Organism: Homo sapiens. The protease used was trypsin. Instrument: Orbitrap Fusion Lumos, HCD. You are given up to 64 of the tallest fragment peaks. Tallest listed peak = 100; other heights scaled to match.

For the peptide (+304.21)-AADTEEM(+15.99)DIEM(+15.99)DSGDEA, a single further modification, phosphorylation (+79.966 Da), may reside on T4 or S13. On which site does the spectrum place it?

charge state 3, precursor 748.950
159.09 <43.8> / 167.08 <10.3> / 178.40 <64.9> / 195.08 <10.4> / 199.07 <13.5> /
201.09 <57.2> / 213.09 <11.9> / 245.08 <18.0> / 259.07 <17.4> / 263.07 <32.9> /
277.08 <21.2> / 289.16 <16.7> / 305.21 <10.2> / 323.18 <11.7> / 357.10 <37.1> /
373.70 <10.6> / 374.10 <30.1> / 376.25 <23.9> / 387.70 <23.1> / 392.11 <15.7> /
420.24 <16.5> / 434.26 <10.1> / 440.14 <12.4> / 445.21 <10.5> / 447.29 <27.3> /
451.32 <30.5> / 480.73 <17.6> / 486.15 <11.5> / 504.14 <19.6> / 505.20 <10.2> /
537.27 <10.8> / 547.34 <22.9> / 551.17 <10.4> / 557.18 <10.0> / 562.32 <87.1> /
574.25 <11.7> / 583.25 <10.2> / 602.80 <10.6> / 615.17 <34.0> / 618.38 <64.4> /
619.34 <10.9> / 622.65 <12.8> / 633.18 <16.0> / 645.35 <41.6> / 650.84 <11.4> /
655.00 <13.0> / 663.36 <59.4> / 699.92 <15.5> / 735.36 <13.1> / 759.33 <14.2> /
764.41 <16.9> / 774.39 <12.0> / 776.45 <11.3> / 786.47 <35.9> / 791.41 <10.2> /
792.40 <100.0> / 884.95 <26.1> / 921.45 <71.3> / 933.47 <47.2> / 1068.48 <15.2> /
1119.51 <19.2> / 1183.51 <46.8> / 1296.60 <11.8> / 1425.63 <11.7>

S13 fits b4 at 663.36, b5 at 792.40 and b6 at 921.45; the alternative, T4, fails to. It sits on S13: (+304.21)-AADTEEM(+15.99)DIEM(+15.99)DS(+79.97)GDEA.

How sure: 99%
Annotation:
- b1, 376.25
- b2, 447.29
- b3, 562.32
- b4, 663.36
- b5, 792.40
- b6, 921.45
- b7, 1068.48
- b8, 1183.51
- b9, 1296.60
- b10, 1425.63
- y2-H2O, 201.09
- b4-H2O, 645.35
- b5-H2O, 774.39
- b8-CH4SO, 1119.51
- a5, 764.41
- internal EM(+15.99)D-H2O, 374.10
- internal EM(+15.99)D, 392.11
- internal EM(+15.99)DI, 505.20
- cleaved tag, 305.21